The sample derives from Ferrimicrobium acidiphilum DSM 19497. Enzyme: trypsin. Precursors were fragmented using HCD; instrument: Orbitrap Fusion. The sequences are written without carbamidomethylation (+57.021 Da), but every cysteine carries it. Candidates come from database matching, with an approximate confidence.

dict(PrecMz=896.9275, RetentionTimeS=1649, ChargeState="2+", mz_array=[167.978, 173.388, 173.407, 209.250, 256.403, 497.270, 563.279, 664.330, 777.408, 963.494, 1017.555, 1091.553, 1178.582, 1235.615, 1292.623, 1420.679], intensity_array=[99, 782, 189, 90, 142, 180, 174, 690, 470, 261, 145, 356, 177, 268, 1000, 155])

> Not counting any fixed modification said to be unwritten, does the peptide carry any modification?
No modification to report.

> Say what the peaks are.
| m/z | ion |
|---|---|
| 563.28 | y5 |
| 664.33 | y6 +T |
| 777.41 | y7 +I |
| 963.49 | y8 +W |
| 1091.55 | y9 +Q |
| 1178.58 | y10 +S |
| 1235.62 | y11 +G |
| 1292.62 | y12 +G |
| 1420.68 | y13 +Q |

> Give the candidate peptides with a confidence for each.
VADSQGGSQWITSTEAR
Confidence in the match: 0.99

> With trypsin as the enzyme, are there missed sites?
The peptide contains none.